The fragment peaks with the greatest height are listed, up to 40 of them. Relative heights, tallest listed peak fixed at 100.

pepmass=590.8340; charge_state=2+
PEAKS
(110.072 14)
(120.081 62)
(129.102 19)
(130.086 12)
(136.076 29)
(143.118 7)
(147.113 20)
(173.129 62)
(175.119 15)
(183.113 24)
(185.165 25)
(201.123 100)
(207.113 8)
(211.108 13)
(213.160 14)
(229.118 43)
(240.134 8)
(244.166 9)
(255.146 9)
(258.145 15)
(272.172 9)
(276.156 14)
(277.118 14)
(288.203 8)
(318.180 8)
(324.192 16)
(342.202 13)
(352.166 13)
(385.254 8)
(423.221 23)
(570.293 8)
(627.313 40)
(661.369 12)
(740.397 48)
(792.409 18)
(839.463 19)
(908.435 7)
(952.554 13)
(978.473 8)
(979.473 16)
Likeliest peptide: EVLVIGFFEK (confidence 0.99)
Calculated monoisotopic mass: 1179.6540 Da; Mass error: -0.4 ppm; Precursor neutral mass: 1179.653 Da; Peptide ends: one end was not made by the enzyme
Matched peaks: 147.113 -> y1 | 276.156 -> y2 | 423.221 -> y3 | 570.293 -> y4 | 627.313 -> y5 | 740.397 -> y6 | 839.463 -> y7 | 952.554 -> y8 | 229.118 -> b2 | 342.202 -> b3 | 129.102 -> y1-H2O | 130.086 -> y1-NH3 | 258.145 -> y2-H2O | 211.108 -> b2-H2O | 324.192 -> b3-H2O | 201.123 -> a2 | 185.165 -> int. VL-CO | 213.160 -> int. VL | 277.118 -> int. FE | 318.180 -> int. IGF | 352.166 -> int. GFF | 120.081 -> imm F

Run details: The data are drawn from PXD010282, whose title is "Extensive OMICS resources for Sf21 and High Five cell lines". Organisms in this study: Spodoptera frugiperda and Trichoplusia ni. Recorded for this sample: strain: Sf21; material: cells; extract: tryptic peptides, high pH reversed-phase prefractionated; method: MaxQuant Andromeda peak list, HCD FTMS. Protein cleavage by trypsin. Processing: isotope clusters collapsed and converted to charge 1; other peaks left as measured.